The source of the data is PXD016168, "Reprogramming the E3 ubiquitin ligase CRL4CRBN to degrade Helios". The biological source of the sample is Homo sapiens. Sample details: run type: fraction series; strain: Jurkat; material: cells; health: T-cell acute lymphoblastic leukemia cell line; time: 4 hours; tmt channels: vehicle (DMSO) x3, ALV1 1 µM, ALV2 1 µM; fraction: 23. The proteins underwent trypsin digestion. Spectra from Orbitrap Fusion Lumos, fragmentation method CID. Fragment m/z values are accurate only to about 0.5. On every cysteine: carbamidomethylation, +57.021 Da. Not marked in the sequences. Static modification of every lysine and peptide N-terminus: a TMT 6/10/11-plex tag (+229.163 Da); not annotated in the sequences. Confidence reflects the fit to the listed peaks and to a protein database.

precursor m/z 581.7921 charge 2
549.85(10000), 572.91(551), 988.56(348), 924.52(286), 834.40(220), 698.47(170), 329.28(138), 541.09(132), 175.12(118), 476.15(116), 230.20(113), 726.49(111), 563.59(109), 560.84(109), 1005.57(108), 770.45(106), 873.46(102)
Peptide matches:
#1 VFSYM[+15.9949]DR | highly likely, 90%
Calculated monoisotopic mass: 1161.5691 Da | Matched intensity: 12% | Cleavages seen: 4 of 6 | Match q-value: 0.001 | Protein match: Antigen peptide transporter 2 (TAP2, Q03519) | Residues: 443-449 | Species: Homo sapiens | Measured neutral mass: 1161.570 Da
Ion assignments:
175.12	y1
329.28	b1
572.91	prec-H2O²⁺
726.49	b4
834.40	y6
873.46	b5
988.56	b6